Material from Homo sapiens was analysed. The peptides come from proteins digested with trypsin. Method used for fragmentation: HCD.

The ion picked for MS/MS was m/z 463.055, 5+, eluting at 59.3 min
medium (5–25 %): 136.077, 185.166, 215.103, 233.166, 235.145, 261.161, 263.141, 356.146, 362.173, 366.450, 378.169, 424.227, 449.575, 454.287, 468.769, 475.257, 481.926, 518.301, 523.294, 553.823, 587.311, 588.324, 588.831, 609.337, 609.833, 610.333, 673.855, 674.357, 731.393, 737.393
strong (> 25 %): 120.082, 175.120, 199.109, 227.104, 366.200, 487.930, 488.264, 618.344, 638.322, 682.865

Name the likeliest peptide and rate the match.
FIYVDVLPEEAVGHARPSRR (0.99)

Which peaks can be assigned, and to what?
175.120: y1, 468.769: y8++, 518.301: y9++, 553.823: y10++, 618.344: y11++, 682.865: y12++, 731.393: y13++, 487.930: y13+++, 261.161: b2, 424.227: b3, 523.294: b4, 638.322: b5, 737.393: b6, 609.337: y11-H2O++, 609.833: y11-NH3++, 673.855: y12-H2O++, 674.357: y12-NH3++, 233.166: a2, 199.109: int. PE-CO, 215.103: int. VD, 227.104: int. PE, 235.145: int. YV-CO, 263.141: int. YV, 356.146: int. PEE, 378.169: int. YVD, 120.082: imm F, 136.077: imm Y, 488.264: y13+++ M+1, 610.333: y11-NH3++ M+1

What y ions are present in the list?
y1, y8, y9, y10, y11, y12 and y13.

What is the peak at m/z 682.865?
At m/z 682.865 the ion is y12++, which denotes the last 12 residues (EEAVGHARPSRR), charge 2+.

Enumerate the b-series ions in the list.
b2, b3, b4, b5 and b6.